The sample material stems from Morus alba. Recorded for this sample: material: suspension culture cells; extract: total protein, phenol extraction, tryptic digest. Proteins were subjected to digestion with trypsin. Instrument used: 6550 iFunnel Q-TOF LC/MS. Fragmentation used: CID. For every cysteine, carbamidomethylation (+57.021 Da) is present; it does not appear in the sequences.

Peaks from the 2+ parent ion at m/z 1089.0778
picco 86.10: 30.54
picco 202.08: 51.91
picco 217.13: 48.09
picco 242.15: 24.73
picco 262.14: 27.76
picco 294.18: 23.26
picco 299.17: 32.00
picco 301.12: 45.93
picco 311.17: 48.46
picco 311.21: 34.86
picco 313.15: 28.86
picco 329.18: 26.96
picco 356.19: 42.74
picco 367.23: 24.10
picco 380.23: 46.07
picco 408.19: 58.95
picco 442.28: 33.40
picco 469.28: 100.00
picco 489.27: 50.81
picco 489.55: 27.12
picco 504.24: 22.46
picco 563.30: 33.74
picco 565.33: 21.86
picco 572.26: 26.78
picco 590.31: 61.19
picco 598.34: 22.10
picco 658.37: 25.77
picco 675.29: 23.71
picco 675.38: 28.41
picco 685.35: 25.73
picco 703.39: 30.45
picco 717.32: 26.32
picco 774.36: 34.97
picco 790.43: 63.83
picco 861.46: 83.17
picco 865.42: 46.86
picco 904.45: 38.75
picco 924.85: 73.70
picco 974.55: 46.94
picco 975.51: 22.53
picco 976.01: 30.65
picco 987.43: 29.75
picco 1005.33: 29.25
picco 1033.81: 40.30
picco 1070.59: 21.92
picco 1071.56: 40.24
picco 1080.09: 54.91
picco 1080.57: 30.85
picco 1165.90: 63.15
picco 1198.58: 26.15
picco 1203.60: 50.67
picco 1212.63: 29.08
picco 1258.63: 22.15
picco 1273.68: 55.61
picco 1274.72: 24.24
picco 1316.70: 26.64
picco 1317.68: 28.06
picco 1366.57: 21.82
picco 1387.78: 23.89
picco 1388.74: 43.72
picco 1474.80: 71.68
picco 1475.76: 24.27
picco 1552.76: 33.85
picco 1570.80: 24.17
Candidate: LNAGLSFSNADLIASLTLNDK (confidence 99%)
PTMs: none | Chemical formula: C95H157N25O33 | Error: +1.6 ppm | Bond coverage: 13 of 20 | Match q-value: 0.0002 | Order not shown by the fragments: L1-A3, S6-F7, S8-N9, D11-L12, L18-N19, D20-K21
Labelled peaks: immonium L/I = 86.10, internal-AGL = 242.15, y2+ = 262.14, b3+ = 299.17, internal-NAD = 301.12, internal-TLN = 329.18, b4+ = 356.19, b5+ = 469.28, y4+ = 489.27, y5+ = 590.31, y6+ = 703.39, y7+ = 790.43, y8+ = 861.46, b9+ = 904.45, y9+ = 974.55, b10+ = 975.51, precursor-H2O++ = 1080.09, precursor-NH3++ = 1080.57, b12+ = 1203.60, y12+ = 1273.68, b13+ = 1316.70, y14+ = 1474.80, b16-NH3+ = 1570.80